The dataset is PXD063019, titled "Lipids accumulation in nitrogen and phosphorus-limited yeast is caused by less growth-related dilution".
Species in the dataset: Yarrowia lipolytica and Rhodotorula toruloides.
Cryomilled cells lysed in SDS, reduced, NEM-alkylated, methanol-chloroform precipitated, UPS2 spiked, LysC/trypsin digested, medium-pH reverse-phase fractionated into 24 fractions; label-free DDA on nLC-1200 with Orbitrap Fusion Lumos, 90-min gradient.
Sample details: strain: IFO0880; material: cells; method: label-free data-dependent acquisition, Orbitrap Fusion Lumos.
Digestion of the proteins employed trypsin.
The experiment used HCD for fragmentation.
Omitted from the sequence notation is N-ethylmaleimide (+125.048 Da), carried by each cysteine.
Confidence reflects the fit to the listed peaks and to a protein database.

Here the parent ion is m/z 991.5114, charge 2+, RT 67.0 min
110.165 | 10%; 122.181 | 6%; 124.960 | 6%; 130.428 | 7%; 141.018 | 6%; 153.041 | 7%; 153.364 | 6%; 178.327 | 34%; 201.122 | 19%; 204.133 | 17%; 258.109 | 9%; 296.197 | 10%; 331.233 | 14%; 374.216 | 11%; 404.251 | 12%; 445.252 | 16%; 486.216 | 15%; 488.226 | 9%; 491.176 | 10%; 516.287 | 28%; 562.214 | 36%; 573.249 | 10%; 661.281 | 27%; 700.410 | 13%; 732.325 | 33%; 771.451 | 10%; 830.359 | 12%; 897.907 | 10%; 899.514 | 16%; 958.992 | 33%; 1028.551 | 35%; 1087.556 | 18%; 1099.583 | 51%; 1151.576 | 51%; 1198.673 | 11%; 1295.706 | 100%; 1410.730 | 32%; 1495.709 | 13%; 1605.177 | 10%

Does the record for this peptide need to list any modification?
No modifications to list.

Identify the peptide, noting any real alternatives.
LSIEEDPVAEQAALAAAQR - high, 99%

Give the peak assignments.
1295.706 y13
1099.583 y11
1028.551 y10
1410.730 y14
516.287 y5
201.122 b2
445.252 y4
899.514 y9
700.410 y7
374.216 y3
1198.673 y12
771.451 y8
296.197 b3-H2O
258.109 int(EQ)

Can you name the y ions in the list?
y3, y4, y5, y7, y8, y9, y10, y11, y12, y13 and y14.

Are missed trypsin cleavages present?
Missed cleavages: none.

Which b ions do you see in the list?
b2.